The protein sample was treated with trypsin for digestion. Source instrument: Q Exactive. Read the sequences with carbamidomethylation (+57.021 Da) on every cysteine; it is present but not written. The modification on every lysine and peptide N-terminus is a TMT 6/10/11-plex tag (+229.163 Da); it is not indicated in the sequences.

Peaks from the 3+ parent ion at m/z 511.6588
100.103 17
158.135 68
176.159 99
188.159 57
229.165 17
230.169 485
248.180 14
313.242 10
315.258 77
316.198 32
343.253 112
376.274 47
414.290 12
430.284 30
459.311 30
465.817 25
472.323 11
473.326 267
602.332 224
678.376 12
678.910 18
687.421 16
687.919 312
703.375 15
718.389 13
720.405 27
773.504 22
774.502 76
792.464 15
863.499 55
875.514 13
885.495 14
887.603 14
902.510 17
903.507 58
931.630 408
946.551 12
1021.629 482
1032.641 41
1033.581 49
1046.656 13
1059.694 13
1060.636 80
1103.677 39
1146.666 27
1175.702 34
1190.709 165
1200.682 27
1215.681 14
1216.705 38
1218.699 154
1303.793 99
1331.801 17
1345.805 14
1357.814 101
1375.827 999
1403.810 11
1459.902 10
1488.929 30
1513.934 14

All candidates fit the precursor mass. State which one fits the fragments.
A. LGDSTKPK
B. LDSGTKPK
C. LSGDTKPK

C.

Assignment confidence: 0.99
Fragment annotation: 230.169 intact tag, 931.630 y(4)+, 473.326 y(2)+, 602.332 b(4)+, 1190.709 y(7)+, 343.253 b(1)+, 1060.636 b(6)+, 315.258 a(1)+, 376.274 y(1)+, 1032.641 a(6)+, 1103.677 y(6)+, 459.311 a(3)+, 430.284 b(2)+, 703.375 b(5)+, 1046.656 y(5)+